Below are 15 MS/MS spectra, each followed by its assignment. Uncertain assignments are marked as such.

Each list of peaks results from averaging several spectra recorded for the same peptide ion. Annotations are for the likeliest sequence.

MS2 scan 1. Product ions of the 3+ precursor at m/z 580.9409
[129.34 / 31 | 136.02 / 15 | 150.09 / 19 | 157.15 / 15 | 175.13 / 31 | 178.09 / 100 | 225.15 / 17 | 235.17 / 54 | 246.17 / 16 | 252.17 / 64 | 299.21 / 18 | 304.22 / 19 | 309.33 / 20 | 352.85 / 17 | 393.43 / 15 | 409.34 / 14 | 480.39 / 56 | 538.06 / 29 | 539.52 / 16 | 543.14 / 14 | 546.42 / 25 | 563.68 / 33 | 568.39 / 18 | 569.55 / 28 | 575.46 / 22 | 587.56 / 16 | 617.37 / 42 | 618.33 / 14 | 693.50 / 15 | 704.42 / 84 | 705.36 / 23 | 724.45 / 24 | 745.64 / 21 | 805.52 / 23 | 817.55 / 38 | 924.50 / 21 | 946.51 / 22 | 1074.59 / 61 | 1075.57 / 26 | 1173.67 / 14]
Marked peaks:
y1	175.13
y4	480.39
y5	617.37
y5²⁺	309.33
y6	704.42
y6²⁺	352.85
y7	817.55
y7²⁺	409.34
y8	946.51
y10	1074.59
y10²⁺	538.06
y11	1173.67
y11²⁺	587.56
y15²⁺	745.64
y16³⁺	543.14
b2	252.17
b6	568.39
b8	724.45
b10	924.50
y1-H2O	157.15
b2-NH3	235.17
y5 iso1	618.33
y6 iso1	705.36
y10 iso1	1075.57
Sequence: NHSGTAVGAELSHSMSR (99%)

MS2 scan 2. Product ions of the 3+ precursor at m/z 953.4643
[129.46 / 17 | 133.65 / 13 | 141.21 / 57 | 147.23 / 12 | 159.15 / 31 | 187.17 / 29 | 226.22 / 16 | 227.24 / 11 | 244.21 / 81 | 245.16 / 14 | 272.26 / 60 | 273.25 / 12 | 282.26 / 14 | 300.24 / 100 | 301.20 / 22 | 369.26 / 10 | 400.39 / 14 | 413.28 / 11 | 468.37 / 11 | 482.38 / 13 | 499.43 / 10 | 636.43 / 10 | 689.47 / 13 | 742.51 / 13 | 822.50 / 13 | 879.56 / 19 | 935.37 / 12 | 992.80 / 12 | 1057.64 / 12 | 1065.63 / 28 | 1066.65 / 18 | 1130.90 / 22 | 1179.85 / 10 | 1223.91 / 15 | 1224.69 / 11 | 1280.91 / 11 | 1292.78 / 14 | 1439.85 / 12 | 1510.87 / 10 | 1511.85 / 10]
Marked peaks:
y1	147.23
y2	244.21
y4	400.39
y5	499.43
y7	742.51
y8	879.56
y9	1065.63
y11	1292.78
y12	1439.85
y13	1510.87
y16²⁺	935.37
y17²⁺	992.80
y19²⁺	1130.90
y21²⁺	1223.91
b2	300.24
b3	413.28
y2-H2O	226.22
b2-H2O	282.26
a2	272.26
b4-H2O or y5-NH3	482.38
W immonium	159.15
y9 iso1	1066.65
y13 iso1	1511.85
Sequence: LWISVFEDDNEAFNIWHNEVGVPK (99%)

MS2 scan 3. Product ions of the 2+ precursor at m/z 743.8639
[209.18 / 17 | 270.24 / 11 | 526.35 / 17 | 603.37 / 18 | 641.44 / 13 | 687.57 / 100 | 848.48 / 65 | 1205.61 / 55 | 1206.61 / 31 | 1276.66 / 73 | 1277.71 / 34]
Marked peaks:
y7	848.48
y10	1205.61
y10²⁺	603.37
y11	1276.66
y12²⁺	687.57
b5	526.35
y10 iso1	1206.61
y11 iso1	1277.71
Sequence: LPAEDLDMAQVER (90%)

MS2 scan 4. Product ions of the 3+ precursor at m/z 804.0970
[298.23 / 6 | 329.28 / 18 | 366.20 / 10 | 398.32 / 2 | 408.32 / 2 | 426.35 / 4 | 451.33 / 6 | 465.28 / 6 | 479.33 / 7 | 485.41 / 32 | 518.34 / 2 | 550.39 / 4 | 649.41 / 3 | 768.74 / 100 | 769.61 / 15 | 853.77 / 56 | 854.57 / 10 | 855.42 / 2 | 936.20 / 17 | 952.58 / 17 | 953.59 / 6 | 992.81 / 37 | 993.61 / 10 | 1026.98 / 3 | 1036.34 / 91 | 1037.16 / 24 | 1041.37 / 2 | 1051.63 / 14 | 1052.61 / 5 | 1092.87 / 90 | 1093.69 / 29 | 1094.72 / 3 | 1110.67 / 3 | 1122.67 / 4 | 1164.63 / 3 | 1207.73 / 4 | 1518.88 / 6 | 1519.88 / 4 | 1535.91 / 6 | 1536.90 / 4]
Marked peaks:
y3	329.28
y4	485.41
y9	1110.67
y14	1535.91
y14²⁺	768.74
y16²⁺	853.77
y18²⁺	992.81
y19²⁺	1036.34
y20²⁺	1092.87
y10-NH3	1164.63
y14-NH3	1518.88
y14-NH3 iso1	1519.88
y14 iso1	1536.90
Sequence: LILSDYVAPGSLASFLYDRPGR (90%)

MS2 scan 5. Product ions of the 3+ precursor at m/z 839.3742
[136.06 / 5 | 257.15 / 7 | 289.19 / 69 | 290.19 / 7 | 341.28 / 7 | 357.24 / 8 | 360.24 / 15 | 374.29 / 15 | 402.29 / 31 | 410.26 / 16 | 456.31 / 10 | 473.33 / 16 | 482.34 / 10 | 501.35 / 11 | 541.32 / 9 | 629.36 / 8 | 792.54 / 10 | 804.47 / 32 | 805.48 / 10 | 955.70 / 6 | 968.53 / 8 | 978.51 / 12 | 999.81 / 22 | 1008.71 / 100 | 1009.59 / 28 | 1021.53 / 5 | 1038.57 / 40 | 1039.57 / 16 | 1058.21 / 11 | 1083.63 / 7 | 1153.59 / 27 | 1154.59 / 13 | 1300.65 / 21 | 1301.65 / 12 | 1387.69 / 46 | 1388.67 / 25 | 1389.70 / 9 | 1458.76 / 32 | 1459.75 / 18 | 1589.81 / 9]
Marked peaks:
y2	289.19
y6	804.47
y8	1038.57
y9	1153.59
y10	1300.65
y11	1387.69
y12	1458.76
y13	1589.81
y18²⁺	1008.71
y19²⁺	1058.21
b4	402.29
b5	501.35
y8-NH3	1021.53
b2-NH3	257.15
a4	374.29
a5	473.33
Y immonium	136.06
y6 iso1	805.48
y8 iso1	1039.57
y9 iso1	1154.59
y10 iso1	1301.65
y11 iso1	1388.67
y12 iso1	1459.75
Sequence: LC(cam)GAVPTGGNMASFDAYSYQHNR (90%)

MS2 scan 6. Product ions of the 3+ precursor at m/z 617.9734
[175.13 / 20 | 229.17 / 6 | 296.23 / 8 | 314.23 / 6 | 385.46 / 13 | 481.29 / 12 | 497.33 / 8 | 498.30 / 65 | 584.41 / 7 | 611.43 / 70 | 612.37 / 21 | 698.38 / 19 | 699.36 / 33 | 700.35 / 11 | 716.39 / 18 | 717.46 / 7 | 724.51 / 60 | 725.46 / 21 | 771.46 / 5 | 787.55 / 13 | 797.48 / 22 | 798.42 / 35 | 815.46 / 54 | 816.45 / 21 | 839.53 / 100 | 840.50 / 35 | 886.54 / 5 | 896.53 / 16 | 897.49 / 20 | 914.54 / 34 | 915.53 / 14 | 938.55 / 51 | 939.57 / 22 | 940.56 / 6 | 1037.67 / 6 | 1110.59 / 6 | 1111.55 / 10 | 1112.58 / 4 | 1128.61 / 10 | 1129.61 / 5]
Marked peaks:
y1	175.13
y3	498.30
y4	611.43
y5	724.51
y6	839.53
y7	938.55
y8	1037.67
b6	716.39
b7	815.46
b8	914.54
b10	1128.61
y3-NH3	481.29
b4-NH3	497.33
b5-NH3	584.41
b6-H2O	698.38
b6-NH3	699.36
b7-H2O	797.48
b8-H2O	896.53
b8-NH3	897.49
b10-H2O	1110.59
b10-NH3	1111.55
a8	886.54
y4 iso1	612.37
b6-NH3 iso1	700.35
b6 iso1	717.46
y5 iso1	725.46
b7 iso1	816.45
y6 iso1	840.50
b8 iso1	915.53
y7 iso1	939.57
b10-NH3 iso1	1112.58
b10 iso1	1129.61
Sequence: QTFHSDVVVDLIC(cam)YR (99%)

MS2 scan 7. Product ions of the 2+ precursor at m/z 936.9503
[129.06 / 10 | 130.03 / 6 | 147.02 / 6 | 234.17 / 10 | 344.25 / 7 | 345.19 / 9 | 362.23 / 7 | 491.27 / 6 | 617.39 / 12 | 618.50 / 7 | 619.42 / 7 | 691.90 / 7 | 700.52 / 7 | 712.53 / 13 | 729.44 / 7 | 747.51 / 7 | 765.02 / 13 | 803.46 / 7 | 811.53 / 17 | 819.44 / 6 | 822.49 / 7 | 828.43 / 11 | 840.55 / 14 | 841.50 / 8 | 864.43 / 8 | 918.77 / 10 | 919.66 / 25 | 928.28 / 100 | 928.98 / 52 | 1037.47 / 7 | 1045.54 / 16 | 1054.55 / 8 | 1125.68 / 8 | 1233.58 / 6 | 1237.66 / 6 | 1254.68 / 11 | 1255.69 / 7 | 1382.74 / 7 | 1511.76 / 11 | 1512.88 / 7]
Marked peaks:
y1	147.02
y2	234.17
y3	362.23
y4	491.27
y5	619.42
y7	819.44
y9	1045.54
y12²⁺	700.52
y13²⁺	765.02
y14²⁺	822.49
b3	345.19
b6	729.44
b7	828.43
b9	1054.55
b10	1125.68
b11	1254.68
b13	1511.76
y1-H2O	129.06
y3-H2O	344.25
b6-NH3	712.53
b7-NH3	811.53
b9-NH3	1037.47
b11-NH3	1237.66
precursor-H2O²⁺	928.28
b11 iso1	1255.69
b13 iso1	1512.88
Sequence: QTDEVRVPEAEQEQSK (99%)

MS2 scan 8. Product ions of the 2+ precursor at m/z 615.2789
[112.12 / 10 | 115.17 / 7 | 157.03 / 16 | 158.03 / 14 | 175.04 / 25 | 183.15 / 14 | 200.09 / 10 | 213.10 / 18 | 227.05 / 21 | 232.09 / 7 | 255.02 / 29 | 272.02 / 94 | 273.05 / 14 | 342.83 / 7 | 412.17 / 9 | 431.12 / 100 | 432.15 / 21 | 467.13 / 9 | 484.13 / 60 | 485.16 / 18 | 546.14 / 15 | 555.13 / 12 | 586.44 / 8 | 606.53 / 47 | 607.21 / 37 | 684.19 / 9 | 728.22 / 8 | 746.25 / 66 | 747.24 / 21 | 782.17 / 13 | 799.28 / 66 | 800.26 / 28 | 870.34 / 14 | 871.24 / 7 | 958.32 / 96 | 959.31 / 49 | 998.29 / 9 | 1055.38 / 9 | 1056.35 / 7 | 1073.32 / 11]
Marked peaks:
y1	175.04
y2	232.09
y4	431.12
y5	546.14
y7	746.25
y9	958.32
y10	1073.32
b2	272.02
b4	484.13
b5	555.13
b6	684.19
b6²⁺	342.83
b7	799.28
b8	870.34
b9	998.29
b10	1055.38
y1-H2O	157.03
y7-H2O	728.22
b2-NH3	255.02
b4-NH3	467.13
b7-NH3	782.17
precursor-H2O²⁺	606.53
precursor-NH3²⁺	607.21
y4 iso1	432.15
b4 iso1	485.16
y7 iso1	747.24
b7 iso1	800.26
b8 iso1	871.24
y9 iso1	959.31
Sequence: RDPDAEDAQGR (99%)

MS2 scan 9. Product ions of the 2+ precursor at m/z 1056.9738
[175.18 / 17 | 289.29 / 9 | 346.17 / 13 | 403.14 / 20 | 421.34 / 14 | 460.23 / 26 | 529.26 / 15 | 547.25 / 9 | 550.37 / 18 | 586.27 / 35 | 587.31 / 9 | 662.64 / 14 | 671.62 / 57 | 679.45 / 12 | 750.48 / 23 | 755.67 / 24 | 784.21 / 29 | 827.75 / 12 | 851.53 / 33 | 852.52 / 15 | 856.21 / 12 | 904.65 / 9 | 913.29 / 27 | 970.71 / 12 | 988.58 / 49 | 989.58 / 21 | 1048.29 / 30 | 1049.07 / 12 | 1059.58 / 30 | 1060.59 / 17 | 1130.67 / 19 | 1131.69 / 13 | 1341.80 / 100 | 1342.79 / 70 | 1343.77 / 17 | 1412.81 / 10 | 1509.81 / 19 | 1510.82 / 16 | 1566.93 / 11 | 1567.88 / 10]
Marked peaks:
y1	175.18
y3	421.34
y4	550.37
y5	679.45
y6	750.48
y7	851.53
y8	988.58
y9	1059.58
y10	1130.67
y12	1341.80
y12²⁺	671.62
y13	1412.81
y14	1509.81
y14²⁺	755.67
y15	1566.93
y15²⁺	784.21
y16²⁺	827.75
y17²⁺	856.21
y19²⁺	913.29
y20²⁺	970.71
b2	289.29
b3	346.17
b4	403.14
b5	460.23
b6	547.25
y12-H2O²⁺	662.64
b6-H2O	529.26
b7-H2O	586.27
precursor-H2O²⁺	1048.29
b7-H2O iso1	587.31
y7 iso1	852.52
y8 iso1	989.58
y9 iso1	1060.59
y10 iso1	1131.69
y12 iso1	1342.79
y14 iso1	1510.82
y15 iso1	1567.88
Sequence: (ac)-MDGGGSGPAPNAAHTAEEVFR (99%)

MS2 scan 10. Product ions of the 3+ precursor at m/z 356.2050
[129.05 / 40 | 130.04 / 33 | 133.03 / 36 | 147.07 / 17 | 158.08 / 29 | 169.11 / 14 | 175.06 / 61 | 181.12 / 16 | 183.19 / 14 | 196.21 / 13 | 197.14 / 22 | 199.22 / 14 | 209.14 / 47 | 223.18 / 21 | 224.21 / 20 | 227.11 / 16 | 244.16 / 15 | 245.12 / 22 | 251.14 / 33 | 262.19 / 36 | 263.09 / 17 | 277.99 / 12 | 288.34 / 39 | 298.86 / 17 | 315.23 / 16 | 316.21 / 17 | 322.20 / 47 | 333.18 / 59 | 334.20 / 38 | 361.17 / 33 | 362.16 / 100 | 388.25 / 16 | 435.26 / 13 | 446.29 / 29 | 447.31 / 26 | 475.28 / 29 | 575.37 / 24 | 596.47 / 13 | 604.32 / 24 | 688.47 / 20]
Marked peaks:
y1	175.06
y2	262.19
y3	333.18
y4	446.29
y5	575.37
y5²⁺	288.34
y6	688.47
y1-NH3	158.08
y2-H2O	244.16
y2-NH3	245.12
y3-H2O	315.23
y3-NH3	316.21
b3-NH3	362.16
Sequence: QLHLEIASR (99%)

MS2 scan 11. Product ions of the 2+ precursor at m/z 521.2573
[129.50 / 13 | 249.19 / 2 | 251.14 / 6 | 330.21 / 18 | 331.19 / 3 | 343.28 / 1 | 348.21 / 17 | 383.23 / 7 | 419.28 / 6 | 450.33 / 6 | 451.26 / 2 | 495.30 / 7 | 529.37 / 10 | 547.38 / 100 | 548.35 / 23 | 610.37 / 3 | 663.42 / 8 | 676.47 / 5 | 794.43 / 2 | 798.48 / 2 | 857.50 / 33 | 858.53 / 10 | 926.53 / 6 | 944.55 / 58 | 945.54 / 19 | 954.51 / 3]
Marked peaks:
y4	450.33
y5	547.38
y7	857.50
y8	944.55
b3	348.21
b4	495.30
b6	663.42
b7	794.43
y5-H2O	529.37
y6-H2O	676.47
y8-H2O	926.53
b3-H2O	330.21
y4 iso1	451.26
y5 iso1	548.35
y7 iso1	858.53
y8 iso1	945.54
Sequence: PSYFPAMTK (99%)

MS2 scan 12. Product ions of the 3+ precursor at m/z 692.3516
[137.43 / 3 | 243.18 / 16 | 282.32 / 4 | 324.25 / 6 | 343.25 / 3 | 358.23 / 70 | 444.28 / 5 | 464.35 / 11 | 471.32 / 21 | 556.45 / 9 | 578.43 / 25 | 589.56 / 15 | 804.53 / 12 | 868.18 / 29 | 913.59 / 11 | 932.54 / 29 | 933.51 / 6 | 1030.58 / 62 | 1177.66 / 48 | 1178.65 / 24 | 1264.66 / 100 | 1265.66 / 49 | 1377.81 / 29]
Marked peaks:
y4	464.35
y5	578.43
y6²⁺	358.23
y9	1030.58
y10	1177.66
y10²⁺	589.56
y11	1264.66
y12	1377.81
y15²⁺	868.18
y8-H2O	913.59
b3-NH3	324.25
y10 iso1	1178.65
y11 iso1	1265.66
Sequence: NILEDLLSFVESHNSTTR (90%)

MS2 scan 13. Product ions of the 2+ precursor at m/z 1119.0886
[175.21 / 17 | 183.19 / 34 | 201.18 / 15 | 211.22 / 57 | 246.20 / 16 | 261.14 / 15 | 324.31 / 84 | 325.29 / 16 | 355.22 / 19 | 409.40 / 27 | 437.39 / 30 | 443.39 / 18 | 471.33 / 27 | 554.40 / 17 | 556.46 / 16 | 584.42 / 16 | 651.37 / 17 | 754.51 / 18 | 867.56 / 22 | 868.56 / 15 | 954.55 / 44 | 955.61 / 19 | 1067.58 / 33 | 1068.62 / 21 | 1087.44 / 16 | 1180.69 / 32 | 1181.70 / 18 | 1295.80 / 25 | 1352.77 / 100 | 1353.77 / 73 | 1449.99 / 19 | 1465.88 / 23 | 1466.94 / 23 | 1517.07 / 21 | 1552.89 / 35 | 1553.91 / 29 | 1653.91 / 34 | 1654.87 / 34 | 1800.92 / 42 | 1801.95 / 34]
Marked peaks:
y1	175.21
y2	246.20
y5	651.37
y8	954.55
y9	1067.58
y10	1180.69
y11	1295.80
y12	1352.77
y13	1465.88
y14	1552.89
y15	1653.91
y16	1800.92
b2	211.22
b3	324.31
b4	437.39
b5	584.42
b7-H2O	754.51
a2	183.19
a4	409.40
a5	556.46
y7 or b8-H2O	867.56
y8 iso1	955.61
y9 iso1	1068.62
y10 iso1	1181.70
y12 iso1	1353.77
y13 iso1	1466.94
y14 iso1	1553.91
y15 iso1	1654.87
y16 iso1	1801.95
Sequence: LPLIFTSLGDILSSEFEEAR (99%)

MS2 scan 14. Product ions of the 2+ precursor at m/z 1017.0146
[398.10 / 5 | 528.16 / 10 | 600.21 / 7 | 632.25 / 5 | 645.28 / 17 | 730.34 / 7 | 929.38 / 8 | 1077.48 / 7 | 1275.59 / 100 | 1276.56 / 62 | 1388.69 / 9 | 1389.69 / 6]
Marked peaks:
y10	1077.48
y12	1275.59
y13	1388.69
b7	645.28
y12 iso1	1276.56
y13 iso1	1389.69
Sequence: LVGC(cam)GSAIPTLSVSNDDLSK (60%)

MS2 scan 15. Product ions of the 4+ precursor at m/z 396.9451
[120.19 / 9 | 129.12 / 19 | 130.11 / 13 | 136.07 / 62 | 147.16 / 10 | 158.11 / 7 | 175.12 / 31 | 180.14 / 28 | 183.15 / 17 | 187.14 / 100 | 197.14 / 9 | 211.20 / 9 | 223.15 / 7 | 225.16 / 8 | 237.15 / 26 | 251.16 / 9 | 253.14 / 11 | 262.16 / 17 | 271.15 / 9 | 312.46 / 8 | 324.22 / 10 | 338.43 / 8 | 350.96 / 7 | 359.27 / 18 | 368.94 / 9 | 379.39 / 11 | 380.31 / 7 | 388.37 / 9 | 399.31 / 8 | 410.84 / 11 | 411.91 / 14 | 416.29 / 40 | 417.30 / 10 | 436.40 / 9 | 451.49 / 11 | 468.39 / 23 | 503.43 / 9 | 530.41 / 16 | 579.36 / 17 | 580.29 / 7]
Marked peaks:
y1	175.12
y2	262.16
y3	359.27
y3²⁺	180.14
y4	416.29
y5	579.36
b7²⁺	410.84
b8²⁺	468.39
y1-NH3	158.11
Y immonium	136.07
y4 iso1	417.30
y5 iso1	580.29
Sequence: LM(ox)SHVVHDAYGPSR (99%)

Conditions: In terms of species, the sample is from Zea mays. Precursors were fragmented using HCD. Fragment masses are of low resolution, good to about 0.5 m/z.